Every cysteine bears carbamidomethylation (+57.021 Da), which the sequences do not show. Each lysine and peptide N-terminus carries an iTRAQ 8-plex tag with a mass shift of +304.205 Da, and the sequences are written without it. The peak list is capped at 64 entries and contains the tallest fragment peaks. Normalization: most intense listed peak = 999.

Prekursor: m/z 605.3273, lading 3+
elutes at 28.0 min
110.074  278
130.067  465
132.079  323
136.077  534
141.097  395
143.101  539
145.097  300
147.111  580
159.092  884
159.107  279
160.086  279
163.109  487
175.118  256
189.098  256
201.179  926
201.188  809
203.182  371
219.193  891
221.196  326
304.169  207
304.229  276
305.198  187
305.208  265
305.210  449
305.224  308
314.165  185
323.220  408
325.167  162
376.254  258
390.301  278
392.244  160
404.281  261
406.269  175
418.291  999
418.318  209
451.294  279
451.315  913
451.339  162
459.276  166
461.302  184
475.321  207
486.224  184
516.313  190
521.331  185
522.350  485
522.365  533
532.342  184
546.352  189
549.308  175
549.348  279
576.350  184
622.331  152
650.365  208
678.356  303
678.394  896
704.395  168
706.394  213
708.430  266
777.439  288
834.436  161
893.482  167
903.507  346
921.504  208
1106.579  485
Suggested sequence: LMEVGSANWAK
Confidence in the match: secure
Theoretical neutral mass: 1813.0018 Da | Explained intensity: 27% | Protein match: Rieske domain-containing protein (Ahy_B03g061720, A0A444ZRL5) | Organism: Arachis hypogaea | Residues the ladder does not order: E3-V4, G5-S6, A7-N8
Peaks accounted for:
110.074  278 (?)
130.067  465 (?)
132.079  323 (?)
136.077  534 (?)
141.097  395 (?)
143.101  539 (?)
145.097  300 (?)
147.111  580 (?)
159.092  884 (imm. W)
159.107  279 (?)
160.086  279 (?)
163.109  487 (?)
175.118  256 (?)
189.098  256 (?)
201.179  926 (?)
201.188  809 (?)
203.182  371 (?)
219.193  891 (?)
221.196  326 (?)
304.169  207 (?)
304.229  276 (?)
305.198  187 (?)
305.208  265 (?)
305.210  449 (intact tag)
305.224  308 (?)
314.165  185 (?)
323.220  408 (?)
325.167  162 (?)
376.254  258 (?)
390.301  278 (a1)
392.244  160 (?)
404.281  261 (?)
406.269  175 (?)
418.291  999 (b1)
418.318  209 (?)
451.294  279 (?)
451.315  913 (y1)
451.339  162 (?)
459.276  166 (?)
461.302  184 (?)
475.321  207 (?)
486.224  184 (?)
516.313  190 (?)
521.331  185 (a2)
522.350  485 (y2)
522.365  533 (?)
532.342  184 (?)
546.352  189 (?)
549.308  175 (?)
549.348  279 (b2)
576.350  184 (?)
622.331  152 (?)
650.365  208 (?)
678.356  303 (?)
678.394  896 (?)
704.395  168 (?)
706.394  213 (?)
708.430  266 (y3)
777.439  288 (b4)
834.436  161 (?)
893.482  167 (?)
903.507  346 (b6-H2O)
921.504  208 (b6)
1106.579  485 (b8)

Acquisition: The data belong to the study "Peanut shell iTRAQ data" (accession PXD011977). Sample origin: Arachis hypogaea. Experimental condition: run type: fraction series; material: shell; extract: high-pH reversed-phase peptide fraction; itraq channels: mixed treatment conditions. The peptides come from proteins digested with trypsin. Measurements were performed with TripleTOF 5600 as the instrument.